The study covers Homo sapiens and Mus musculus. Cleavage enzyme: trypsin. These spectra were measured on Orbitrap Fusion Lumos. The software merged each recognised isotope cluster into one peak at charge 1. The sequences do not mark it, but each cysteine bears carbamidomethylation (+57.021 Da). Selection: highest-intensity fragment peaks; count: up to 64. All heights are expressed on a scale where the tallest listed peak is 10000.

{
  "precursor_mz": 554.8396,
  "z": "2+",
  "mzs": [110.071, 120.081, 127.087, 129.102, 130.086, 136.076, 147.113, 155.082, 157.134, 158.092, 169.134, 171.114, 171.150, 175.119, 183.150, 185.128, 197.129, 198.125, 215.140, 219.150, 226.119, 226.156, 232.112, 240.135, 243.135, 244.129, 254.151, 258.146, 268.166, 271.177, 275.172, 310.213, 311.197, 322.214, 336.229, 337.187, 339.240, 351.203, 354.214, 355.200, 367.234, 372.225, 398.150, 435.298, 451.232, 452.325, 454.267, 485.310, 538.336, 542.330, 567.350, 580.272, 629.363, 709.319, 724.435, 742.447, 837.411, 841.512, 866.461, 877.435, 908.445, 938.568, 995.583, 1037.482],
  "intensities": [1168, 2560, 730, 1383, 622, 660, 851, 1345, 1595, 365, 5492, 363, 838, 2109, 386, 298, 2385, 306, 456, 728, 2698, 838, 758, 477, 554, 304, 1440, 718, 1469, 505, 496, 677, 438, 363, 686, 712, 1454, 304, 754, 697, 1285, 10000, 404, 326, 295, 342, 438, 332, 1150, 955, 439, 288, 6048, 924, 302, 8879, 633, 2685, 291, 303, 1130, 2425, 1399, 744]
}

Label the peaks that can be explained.
127.087 [int(GP-CO)]; 129.102 [y_1-H2O]; 130.086 [y_1-NH3]; 147.113 [y_1]; 155.082 [int(GP)]; 169.134 [int(PV-CO)]; 171.114 [b_2]; 197.129 [int(PV)]; 198.125 [int(PQ-CO)]; 226.119 [int(PQ)]; 254.151 [int(GPV)]; 258.146 [y_2-NH3]; 268.166 [b_3]; 275.172 [y_2]; 310.213 [int(PVL)]; 339.240 [a_4]; 354.214 [y_3-H2O]; 355.200 [y_3-NH3]; 367.234 [b_4]; 372.225 [y_3]; 454.267 [int(PVLSG)]; 485.310 [y_4]; 542.330 [y_5]; 567.350 [b_6]; 629.363 [y_6]; 724.435 [y_7-H2O]; 742.447 [y_7]; 841.512 [y_8]; 938.568 [y_9]; 995.583 [y_10]

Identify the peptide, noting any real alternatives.
LGPVLSGLPQK [0.99]

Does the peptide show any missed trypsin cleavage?
Zero missed sites.

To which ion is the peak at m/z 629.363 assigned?
The annotation at m/z 629.363 is y_6, which stands for the last 6 residues (SGLPQK), charge 1+.

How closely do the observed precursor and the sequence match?
Calculated m/z 554.8399 implies an error of -0.5 ppm.

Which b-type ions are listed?
b2, b3, b4 and b6.